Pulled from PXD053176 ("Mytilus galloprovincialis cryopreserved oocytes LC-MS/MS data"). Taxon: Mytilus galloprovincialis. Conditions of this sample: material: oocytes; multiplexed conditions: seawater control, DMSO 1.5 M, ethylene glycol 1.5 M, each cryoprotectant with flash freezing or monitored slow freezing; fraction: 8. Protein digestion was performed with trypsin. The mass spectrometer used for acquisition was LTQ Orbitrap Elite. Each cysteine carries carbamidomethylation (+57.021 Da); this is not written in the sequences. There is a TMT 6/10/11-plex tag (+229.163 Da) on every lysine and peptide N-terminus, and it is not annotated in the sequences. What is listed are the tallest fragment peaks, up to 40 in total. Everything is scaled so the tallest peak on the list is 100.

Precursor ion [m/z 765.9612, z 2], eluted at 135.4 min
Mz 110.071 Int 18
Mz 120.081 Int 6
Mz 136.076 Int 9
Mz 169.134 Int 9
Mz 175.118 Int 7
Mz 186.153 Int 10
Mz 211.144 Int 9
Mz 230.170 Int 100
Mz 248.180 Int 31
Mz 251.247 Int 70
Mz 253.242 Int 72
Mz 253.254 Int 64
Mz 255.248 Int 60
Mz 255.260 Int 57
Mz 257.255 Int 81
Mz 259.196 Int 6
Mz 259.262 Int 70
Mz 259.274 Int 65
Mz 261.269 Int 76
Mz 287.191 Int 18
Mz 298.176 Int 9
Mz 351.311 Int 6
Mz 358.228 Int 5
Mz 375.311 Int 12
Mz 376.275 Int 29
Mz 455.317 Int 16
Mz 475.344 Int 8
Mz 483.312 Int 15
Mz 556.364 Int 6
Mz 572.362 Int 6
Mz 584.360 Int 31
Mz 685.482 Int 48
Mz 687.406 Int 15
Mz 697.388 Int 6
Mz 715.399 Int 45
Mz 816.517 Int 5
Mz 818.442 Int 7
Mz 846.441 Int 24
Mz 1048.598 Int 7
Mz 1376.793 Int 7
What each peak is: y1 at 376.275 | y2 at 475.344 | y4 at 685.482 | y5 at 816.517 | b1 at 287.191 | b3 at 483.312 | b4 at 584.360 | b5 at 715.399 | b6 at 846.441 | b5-H2O at 697.388 | a1 at 259.196 | a3 at 455.317 | a4 at 556.364 | a5 at 687.406 | a6 at 818.442 | internal PVT at 298.176 | tag ion at 230.170
Candidate: GPVTMMPLVK (prob. 99%)
PTMs: only the fixed ones
Elemental formula: C64[13C]8H125N13[15N]2O16S2
Monoisotopic mass: 1529.9079 Da
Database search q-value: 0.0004
Protein's organism: Mytilus galloprovincialis